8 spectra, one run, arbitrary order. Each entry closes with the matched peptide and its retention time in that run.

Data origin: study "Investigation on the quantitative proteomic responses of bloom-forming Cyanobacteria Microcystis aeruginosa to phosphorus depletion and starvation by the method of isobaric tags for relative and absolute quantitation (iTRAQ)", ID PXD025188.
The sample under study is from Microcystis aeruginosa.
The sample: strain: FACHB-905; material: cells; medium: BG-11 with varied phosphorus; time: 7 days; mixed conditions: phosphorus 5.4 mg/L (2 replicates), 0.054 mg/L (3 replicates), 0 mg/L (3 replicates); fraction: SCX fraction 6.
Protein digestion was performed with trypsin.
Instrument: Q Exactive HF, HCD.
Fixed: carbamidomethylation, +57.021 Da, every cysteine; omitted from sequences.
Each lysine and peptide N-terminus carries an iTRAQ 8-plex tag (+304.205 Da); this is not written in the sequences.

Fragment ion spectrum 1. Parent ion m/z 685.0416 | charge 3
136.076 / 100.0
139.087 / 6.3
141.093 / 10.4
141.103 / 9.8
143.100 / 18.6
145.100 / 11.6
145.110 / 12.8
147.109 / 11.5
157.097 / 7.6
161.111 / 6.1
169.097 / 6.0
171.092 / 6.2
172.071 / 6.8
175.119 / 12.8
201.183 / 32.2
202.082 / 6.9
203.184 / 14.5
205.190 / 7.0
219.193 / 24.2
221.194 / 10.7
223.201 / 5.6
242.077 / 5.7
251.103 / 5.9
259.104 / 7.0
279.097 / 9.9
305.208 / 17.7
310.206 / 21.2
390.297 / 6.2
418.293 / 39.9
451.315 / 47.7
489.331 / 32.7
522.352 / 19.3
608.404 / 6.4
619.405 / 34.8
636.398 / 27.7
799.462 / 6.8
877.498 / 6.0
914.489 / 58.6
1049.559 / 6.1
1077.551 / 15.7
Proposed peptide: LAFYDYVGNSPAK
Probability correct: 99%
Other contenders: nothing close
Peak identities:
136.076,Y immonium
914.489,b5
451.315,y1
418.293,b1
619.405,y3
489.331,b2
636.398,b3
310.206,y3++
522.352,y2
305.208,intact tag
1077.551,b6
279.097,int YD
141.103,int PA-CO
157.097,int VG
259.104,int GNS
202.082,int NS
172.071,int GN
799.462,b4
608.404,a3
390.297,a1
1049.559,a6
877.498,y6
169.097,int PA
251.103,int YD-CO
RT: 34.5 min

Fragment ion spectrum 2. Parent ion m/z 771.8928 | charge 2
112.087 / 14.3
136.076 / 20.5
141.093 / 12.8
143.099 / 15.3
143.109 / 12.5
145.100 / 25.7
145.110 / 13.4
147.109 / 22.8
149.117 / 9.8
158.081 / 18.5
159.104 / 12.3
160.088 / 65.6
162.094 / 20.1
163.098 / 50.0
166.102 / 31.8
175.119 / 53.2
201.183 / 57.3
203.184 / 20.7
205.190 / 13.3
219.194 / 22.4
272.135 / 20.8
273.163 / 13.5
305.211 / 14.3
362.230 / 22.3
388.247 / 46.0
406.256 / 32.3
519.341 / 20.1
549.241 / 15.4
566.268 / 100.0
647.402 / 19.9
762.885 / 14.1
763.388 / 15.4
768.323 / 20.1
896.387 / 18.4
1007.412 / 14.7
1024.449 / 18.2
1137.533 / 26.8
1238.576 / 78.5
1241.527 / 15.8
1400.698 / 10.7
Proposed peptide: TLQQSDNYNR
Probability correct: 99%
Other contenders: nothing close
Peak identities:
566.268,y4
175.119,y1
406.256,b1
1137.533,y9
272.135,y2-NH3
136.076,Y immonium
519.341,b2
768.323,y6
647.402,b3
896.387,y7
1024.449,y8
549.241,y4-NH3
763.388,p-NH3++
1007.412,y8-NH3
112.087,R-NH3 immonium
305.211,intact tag
762.885,p-H2O++
RT: 15.5 min

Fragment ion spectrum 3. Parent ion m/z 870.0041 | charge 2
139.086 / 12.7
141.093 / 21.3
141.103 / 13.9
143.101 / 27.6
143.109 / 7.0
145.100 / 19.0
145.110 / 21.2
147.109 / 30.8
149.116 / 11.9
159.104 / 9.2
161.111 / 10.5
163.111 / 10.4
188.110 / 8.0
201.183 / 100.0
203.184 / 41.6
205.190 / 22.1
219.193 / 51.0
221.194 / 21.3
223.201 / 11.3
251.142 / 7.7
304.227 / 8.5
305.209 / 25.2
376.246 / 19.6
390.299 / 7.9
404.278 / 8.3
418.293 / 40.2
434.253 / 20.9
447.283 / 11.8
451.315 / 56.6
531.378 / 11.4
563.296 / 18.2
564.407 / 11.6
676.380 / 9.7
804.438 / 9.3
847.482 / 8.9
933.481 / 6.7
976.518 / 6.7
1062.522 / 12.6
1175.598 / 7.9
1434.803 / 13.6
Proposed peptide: EELQEELLK
Probability correct: 99%
Other contenders: nothing close
Peak identities:
451.315,y1
305.209,intact tag
434.253,b1
563.296,b2
1062.522,b6
676.380,b3
804.438,b4
1175.598,b7
933.481,b5
RT: 28.9 min

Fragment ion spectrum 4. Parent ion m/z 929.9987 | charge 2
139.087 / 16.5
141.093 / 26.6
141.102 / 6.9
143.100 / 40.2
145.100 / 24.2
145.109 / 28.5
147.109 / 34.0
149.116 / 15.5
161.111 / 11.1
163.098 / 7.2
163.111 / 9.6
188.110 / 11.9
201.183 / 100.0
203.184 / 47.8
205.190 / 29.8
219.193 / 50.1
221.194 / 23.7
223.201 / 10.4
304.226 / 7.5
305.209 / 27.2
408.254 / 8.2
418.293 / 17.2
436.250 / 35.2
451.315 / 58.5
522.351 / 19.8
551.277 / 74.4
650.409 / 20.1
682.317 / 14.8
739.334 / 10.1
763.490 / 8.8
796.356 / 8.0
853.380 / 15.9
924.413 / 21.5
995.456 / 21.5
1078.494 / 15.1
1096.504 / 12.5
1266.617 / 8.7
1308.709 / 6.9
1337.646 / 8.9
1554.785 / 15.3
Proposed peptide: MDMGGGAATLGAAK
Probability correct: 99%
Other contenders: nothing close
Peak identities:
551.277,b2
451.315,y1
436.250,b1
305.209,intact tag
995.456,b8
924.413,b7
650.409,y4
522.351,y2
853.380,b6
1078.494,b9-H2O
682.317,b3
1096.504,b9
739.334,b4
1337.646,b12
763.490,y5
1266.617,b11
408.254,a1
796.356,b5
1308.709,y12
RT: 24.0 min

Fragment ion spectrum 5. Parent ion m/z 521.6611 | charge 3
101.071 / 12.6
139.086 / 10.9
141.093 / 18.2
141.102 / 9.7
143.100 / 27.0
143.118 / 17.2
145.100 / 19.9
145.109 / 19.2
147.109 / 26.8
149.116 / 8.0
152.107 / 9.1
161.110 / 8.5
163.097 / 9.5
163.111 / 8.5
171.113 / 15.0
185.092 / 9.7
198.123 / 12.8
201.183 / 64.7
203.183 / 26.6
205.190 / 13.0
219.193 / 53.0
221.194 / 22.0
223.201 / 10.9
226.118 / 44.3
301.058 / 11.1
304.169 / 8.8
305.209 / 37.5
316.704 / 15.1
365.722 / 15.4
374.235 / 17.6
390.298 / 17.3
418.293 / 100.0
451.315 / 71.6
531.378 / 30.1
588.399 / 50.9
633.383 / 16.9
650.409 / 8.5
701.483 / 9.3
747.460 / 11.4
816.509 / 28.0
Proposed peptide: LIGIDPQAK
Probability correct: 99%
Other contenders: nothing close
Peak identities:
418.293,b1
451.315,y1
588.399,b3
226.118,int PQ
305.209,intact tag
531.378,b2
816.509,b5
374.235,y4++
390.298,a1
143.118,int IG-CO
633.383,y3-NH3
365.722,y4-NH3++
171.113,int IG
198.123,int PQ-CO
101.071,Q immonium
747.460,y4
701.483,b4
650.409,y3
RT: 26.3 min

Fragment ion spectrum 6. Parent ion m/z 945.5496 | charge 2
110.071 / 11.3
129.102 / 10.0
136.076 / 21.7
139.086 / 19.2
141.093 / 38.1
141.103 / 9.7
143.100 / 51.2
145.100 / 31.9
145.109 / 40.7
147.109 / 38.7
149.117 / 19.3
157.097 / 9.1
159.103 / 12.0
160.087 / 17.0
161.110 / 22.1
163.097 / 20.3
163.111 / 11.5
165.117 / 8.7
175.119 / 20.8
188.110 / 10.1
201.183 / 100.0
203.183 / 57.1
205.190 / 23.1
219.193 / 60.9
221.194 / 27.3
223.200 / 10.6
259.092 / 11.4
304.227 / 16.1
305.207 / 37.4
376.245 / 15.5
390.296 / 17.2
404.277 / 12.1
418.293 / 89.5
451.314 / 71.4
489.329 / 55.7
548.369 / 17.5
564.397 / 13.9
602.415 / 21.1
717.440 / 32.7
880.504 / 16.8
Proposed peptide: LALDYFNNALK
Probability correct: 99%
Other contenders: nothing close
Peak identities:
418.293,b1
451.314,y1
489.329,b2
717.440,b4
136.076,Y immonium
602.415,b3
390.296,a1
880.504,b5
564.397,y2
RT: 39.7 min

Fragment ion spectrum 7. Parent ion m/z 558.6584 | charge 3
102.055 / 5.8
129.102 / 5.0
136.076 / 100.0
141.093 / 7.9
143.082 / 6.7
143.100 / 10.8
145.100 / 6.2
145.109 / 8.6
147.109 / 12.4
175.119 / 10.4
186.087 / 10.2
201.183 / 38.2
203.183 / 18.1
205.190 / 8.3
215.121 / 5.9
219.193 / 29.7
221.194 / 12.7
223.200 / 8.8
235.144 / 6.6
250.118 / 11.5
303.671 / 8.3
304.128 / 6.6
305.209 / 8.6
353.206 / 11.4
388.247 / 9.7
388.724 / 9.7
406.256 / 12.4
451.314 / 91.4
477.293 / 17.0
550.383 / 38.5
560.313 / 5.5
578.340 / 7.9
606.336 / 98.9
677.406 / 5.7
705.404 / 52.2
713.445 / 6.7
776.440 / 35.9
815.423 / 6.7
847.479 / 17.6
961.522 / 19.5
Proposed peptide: TAEVAANYVK
Probability correct: 99%
Other contenders: nothing close
Peak identities:
136.076,Y immonium
606.336,b3
451.314,y1
705.404,b4
550.383,y2
776.440,b5
961.522,b7
847.479,b6
477.293,b2
406.256,b1
186.087,int AN
305.209,intact tag
578.340,a3
713.445,y3
143.082,int AA
102.055,E immonium
677.406,a4
RT: 22.2 min

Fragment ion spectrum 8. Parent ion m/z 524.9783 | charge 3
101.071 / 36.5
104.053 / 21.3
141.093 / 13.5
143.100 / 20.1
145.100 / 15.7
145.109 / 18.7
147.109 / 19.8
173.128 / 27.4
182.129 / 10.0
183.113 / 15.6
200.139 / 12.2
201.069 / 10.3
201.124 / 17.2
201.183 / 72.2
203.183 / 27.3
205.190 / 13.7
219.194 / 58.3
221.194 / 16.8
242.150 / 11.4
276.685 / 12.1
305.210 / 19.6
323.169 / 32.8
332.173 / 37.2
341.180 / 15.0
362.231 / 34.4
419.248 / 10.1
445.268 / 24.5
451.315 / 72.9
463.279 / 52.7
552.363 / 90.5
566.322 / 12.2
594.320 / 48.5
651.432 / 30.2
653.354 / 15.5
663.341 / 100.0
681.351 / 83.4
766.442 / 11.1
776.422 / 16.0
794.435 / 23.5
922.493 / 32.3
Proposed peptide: GTMSLQVTK
Probability correct: 99%
Other contenders: nothing close
Peak identities:
663.341,b4-H2O
552.363,y2
681.351,b4
451.315,y1
463.279,b2
594.320,b3
101.071,Q immonium
362.231,b1
922.493,b6
651.432,y3
173.128,int SL-CO
445.268,b2-H2O
794.435,b5
104.053,M immonium
305.210,intact tag
201.124,int SL
776.422,b5-H2O
183.113,int SL-H2O
653.354,a4
566.322,a3
276.685,y2++
242.150,int LQ
766.442,a5
RT: 22.2 min